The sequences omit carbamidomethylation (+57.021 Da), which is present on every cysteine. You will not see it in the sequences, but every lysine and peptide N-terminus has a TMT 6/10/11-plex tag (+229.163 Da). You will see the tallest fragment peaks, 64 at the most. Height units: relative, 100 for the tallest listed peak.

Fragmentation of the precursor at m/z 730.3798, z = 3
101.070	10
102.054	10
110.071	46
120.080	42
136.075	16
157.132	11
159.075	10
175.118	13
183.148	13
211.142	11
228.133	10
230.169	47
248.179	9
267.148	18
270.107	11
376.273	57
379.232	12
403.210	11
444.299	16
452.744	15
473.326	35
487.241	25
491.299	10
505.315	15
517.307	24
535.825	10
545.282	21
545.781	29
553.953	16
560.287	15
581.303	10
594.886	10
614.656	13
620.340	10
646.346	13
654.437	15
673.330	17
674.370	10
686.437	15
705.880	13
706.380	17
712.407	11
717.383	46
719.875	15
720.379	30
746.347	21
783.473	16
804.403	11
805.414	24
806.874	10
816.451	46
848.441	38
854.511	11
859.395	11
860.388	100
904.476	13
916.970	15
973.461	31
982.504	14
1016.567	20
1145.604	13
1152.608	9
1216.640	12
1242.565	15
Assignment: DTNGENIAESLVAEGLATR, 99%
Molecular formula: C88[13C]4H154N25[15N]O35
Backbone bonds with an ion: 11 of 18
Source protein: Staphylococcal nuclease domain-containing protein (SND1, A0ABI7WSD9)
Location: 117-135
Organism: Felis catus
Matched peaks: 175.118 = y1, 517.307 = y5, 646.346 = y6, 717.383 = y7, 816.451 = y8, 1016.567 = y10, 1145.604 = y11, 1216.640 = y12, 560.287 = b3, 746.347 = b5, 860.388 = b6, 1242.565 = b10-H2O, 102.054 = imm E, 230.169 = whole tag

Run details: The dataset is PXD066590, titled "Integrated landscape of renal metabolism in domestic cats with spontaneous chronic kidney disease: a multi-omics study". Organism: Felis catus. The sample: material: kidney cortex. Digestion was done with trypsin. Instrument used: Orbitrap Fusion Lumos.